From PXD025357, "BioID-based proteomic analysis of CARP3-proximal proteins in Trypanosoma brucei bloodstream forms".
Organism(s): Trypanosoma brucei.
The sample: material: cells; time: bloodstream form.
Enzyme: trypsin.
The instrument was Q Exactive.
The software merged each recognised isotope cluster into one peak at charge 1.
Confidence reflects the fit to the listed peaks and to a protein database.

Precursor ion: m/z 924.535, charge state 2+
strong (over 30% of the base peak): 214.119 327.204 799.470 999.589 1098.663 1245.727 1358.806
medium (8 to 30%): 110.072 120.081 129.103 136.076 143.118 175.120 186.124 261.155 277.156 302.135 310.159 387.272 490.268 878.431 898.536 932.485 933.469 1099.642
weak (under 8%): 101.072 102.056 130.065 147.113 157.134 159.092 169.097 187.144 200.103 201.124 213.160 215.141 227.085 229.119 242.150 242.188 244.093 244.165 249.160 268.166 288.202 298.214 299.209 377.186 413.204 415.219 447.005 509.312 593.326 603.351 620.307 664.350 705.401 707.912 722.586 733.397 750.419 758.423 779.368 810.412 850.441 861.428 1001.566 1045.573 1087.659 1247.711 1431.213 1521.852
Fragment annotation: 120.081 immonium F, 136.076 immonium Y, 175.120 y1, 186.124 a2, 201.124 internal VT, 213.160 internal VL, 214.119 b2, 229.119 internal ID, 249.160 internal LY-CO, 277.156 internal LY, 288.202 y2, 299.209 a3, 327.204 b3, 387.272 y3, 413.204 internal PSID, 415.219 internal SIDV, 490.268 b4, 603.351 b5, 733.397 b6-NH3, 750.419 b6, 799.470 y7, 898.536 y8, 999.589 y9, 1098.663 y10, 1245.727 y11, 1358.806 y12
Candidate: NVLYLFVTVPSIDVLR
Assignment confidence: very strong
PTMs: none; Elemental formula: C88H142N20O23; Calculated mass: 1847.0557 Da; Backbone bonds with an ion: 11 of 15; Protein: Guanylate kinase, putative (Tb10.26.0200, Q389H1); Order taken from the database: N1-V2, P10-D13